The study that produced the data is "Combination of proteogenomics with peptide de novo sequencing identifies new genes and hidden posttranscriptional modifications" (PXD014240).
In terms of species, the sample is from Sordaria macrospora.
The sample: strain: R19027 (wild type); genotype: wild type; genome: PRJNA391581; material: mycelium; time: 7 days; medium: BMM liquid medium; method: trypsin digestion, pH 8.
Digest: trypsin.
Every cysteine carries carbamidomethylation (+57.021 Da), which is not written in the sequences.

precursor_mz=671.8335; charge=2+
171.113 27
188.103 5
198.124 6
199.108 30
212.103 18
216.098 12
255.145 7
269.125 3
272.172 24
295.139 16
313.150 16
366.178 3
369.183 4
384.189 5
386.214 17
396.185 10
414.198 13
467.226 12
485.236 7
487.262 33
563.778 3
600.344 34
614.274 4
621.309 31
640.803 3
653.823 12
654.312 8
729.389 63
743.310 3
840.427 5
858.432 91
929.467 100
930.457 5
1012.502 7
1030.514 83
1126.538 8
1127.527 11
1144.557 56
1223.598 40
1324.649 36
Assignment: TPNTAEEITNPR (prob. 99%)
Mods: none | Molecular formula: C55H91N17O22 | Cleavages seen: 10 of 11 | Protein match: Uncharacterized protein (SMACR_03121, A0A8S8ZUC4) | Precursor neutral mass: 1341.652 Da | Order not fixed by the main ion series: P11-R12
Identified fragments:
171.113 → a2
188.103 → internal-NT-CO
199.108 → b2
212.103 → internal-PN
216.098 → internal-NT
255.145 → y2-NH3
272.172 → y2
295.139 → b3-H2O
313.150 → b3
369.183 → y3-NH3
384.189 → internal-PNTA
386.214 → y3
396.185 → b4-H2O
414.198 → b4
467.226 → b5-H2O
485.236 → b5
487.262 → y4
563.778 → y10-H2O++
600.344 → y5
614.274 → b6
621.309 → y11++
729.389 → y6
840.427 → y7-H2O
858.432 → y7
929.467 → y8
1012.502 → y9-H2O
1030.514 → y9
1126.538 → y10-H2O
1127.527 → y10-NH3
1144.557 → y10
1223.598 → y11-H2O